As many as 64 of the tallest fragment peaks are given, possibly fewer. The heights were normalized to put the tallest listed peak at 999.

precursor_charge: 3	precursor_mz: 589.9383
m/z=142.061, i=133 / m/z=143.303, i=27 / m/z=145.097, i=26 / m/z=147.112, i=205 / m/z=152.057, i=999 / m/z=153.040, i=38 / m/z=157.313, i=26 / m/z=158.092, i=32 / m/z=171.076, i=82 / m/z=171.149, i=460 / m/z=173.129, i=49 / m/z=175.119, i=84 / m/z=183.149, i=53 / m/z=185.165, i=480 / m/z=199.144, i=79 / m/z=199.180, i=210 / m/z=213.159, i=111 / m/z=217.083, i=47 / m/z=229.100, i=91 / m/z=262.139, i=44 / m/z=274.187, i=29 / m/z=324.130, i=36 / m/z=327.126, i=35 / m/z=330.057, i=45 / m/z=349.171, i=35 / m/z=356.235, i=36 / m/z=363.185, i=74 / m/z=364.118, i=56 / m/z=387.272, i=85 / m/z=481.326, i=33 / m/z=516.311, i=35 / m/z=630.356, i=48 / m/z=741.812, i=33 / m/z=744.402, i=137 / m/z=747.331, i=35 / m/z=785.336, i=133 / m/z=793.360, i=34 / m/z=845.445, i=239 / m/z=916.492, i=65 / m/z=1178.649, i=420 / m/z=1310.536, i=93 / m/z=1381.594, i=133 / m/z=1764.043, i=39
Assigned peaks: 147.112 [y(1)] | 262.139 [y(2)] | 1310.536 [y(10)] | 1381.594 [y(11)] | 741.812 [y(12)++] | 785.336 [y(13)++] | 199.144 [b(2)] | 171.149 [a(2)]
First choice: VVSTAFDDHFMQQDK - good, 90%
Precursor error: -0.2 ppm; Explained intensity: 23%; Cleavages seen: 6 of 14; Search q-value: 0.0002; From protein: Dynein heavy chain, cytoplasmic (dhc-1, Q19020); Taxon: Caenorhabditis elegans; Residues whose order the peaks leave open: F6-Q13

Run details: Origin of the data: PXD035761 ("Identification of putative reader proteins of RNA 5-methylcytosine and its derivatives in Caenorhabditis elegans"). The sample was obtained from Caenorhabditis elegans. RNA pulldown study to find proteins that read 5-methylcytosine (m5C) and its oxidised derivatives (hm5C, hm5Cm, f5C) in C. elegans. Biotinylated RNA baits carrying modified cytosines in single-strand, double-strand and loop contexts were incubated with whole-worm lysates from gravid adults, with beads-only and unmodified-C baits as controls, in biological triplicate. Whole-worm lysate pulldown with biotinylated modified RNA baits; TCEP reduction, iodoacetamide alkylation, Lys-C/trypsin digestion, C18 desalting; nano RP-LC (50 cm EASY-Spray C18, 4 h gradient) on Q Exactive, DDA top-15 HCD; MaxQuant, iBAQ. Sample details: material: whole worm lysate, RNA bait pulldown; time: gravid adult; medium: NGM plates with E. coli HB101. Proteolysis: trypsin. Spectra from Q Exactive. Note that fragments of known charge are reported as if singly charged.